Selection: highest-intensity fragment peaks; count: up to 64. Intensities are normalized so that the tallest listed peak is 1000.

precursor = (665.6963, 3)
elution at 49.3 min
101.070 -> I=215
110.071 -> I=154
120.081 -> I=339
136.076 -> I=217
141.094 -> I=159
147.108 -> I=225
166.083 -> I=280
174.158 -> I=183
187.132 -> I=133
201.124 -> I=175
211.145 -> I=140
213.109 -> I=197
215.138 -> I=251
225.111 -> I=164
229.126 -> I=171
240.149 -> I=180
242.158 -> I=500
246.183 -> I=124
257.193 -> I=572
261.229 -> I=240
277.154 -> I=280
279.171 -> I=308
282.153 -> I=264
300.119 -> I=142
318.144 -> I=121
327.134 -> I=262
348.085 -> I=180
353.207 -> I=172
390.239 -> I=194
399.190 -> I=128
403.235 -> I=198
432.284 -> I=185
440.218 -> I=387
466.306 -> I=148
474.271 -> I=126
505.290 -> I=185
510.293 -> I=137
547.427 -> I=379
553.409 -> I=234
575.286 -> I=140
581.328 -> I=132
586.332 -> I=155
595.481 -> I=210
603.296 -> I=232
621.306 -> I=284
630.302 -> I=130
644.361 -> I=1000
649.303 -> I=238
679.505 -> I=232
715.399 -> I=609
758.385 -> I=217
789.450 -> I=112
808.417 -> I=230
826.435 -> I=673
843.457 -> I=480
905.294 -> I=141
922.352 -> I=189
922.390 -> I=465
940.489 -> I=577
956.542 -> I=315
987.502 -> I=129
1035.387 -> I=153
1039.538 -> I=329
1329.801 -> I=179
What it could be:
1) APALLDSGTNVLQAPDSVVK (99%)
Mods: none
Molecular formula: C87H147N23O30
Precursor error: -0.7 ppm
Matched intensity: 33%
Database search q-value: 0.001
Observed mass: 1994.067 Da
Order taken from the database: A1-L5, S7-T9, P15-D16, S17-V18, V19-K20
Marked peaks:
- y2, 246.183
- y4, 432.284
- y6, 644.361
- y7, 715.399
- y8, 843.457
- y9, 956.542
- b5, 466.306
- b6, 581.328
- b9, 826.435
- b10, 940.489
- b11, 1039.538
- b9-H2O, 808.417
- internal PDS, 300.119
- internal PDSV, 399.190
- internal PALLD, 510.293
- immonium Q, 101.070

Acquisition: Enzyme used for proteolysis: trypsin.